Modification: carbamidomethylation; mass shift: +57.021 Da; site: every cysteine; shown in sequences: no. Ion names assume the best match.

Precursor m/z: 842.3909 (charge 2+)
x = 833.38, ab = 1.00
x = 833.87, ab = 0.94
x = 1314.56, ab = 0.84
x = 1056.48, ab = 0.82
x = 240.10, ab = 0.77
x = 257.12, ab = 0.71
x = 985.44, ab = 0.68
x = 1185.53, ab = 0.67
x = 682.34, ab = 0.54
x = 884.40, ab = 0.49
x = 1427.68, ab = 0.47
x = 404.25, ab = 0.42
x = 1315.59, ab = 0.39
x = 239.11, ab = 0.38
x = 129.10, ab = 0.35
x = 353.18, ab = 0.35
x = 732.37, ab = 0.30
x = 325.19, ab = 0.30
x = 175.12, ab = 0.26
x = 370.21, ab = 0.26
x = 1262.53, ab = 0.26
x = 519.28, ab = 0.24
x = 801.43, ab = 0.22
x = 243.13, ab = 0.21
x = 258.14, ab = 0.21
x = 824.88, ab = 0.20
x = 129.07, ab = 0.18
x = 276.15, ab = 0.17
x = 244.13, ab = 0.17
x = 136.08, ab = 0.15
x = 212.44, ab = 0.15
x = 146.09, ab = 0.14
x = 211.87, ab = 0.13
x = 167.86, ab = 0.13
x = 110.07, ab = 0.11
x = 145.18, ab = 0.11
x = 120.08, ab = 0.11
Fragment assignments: 276.15: y2; 404.25: y3; 519.28: y4; 682.34: y5; 884.40: y7; 985.44: y8; 1056.48: y9; 1185.53: y10; 1314.56: y11; 1427.68: y12; 257.12: b2; 370.21: b3; 129.10: y1-H2O; 258.14: y2-H2O; 239.11: b2-H2O; 240.10: b2-NH3; 353.18: b3-NH3; 1262.53: b11-H2O; 833.38: prec-H2O++; 833.87: prec-NH3++; 243.13: IE internal; 136.08: imm Y
Best match: QQIEEATSDYDKEK (prob. 99%)
Modified residues: none
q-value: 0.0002
From protein: Chaperonin GroEL 1 (groEL1, Q9KNR7)
Residues: 351-364
Species: Vibrio cholerae
Measured neutral mass: 1682.767 Da
Order not fixed by the main ion series: S8-D9, E13-K14

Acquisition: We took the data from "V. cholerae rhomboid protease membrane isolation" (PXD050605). The sample material stems from Vibrio cholerae O1 biovar El Tor str. N16961. The peptides result from digestion with trypsin. MS/MS acquired on Orbitrap Fusion Lumos.